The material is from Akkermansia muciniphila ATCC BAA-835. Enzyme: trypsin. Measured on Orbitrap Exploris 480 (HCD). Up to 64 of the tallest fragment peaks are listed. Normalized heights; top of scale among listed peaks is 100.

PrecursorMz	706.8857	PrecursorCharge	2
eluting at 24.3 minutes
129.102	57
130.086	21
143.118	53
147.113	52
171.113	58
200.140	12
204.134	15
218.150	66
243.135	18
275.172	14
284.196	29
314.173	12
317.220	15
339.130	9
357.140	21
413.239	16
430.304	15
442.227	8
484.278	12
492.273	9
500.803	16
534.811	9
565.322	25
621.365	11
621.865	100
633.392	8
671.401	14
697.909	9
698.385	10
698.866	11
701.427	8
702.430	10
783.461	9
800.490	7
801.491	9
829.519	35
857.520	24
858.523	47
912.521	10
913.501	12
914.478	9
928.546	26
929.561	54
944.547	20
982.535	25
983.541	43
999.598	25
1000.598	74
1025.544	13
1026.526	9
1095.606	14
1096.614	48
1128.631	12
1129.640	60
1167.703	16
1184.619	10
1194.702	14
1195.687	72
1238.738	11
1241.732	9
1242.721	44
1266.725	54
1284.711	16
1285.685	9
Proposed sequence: KTAAQYYAQLAGK (good, 90%)
Chemical formula: C64H101N17O19
Bonds covered: 3 of 12
From protein: glycine--tRNA ligase (Amuc_1774, B2UMN6)
Residues whose order the peaks leave open: K1-L10
Fragment ions:
129.102  y1-H2O
130.086  y1-NH3
147.113  y1
204.134  y2
275.172  y3
Likely interfering peptide: AVLEAAGVRDIVAK [z=2] - b2 171.113, y2 218.150, b3 284.196, y3 317.220, b4 413.239, y4 430.304, b5 484.278, y6 701.427, y8 857.520, b10 982.535, y10 999.598, y11 1128.631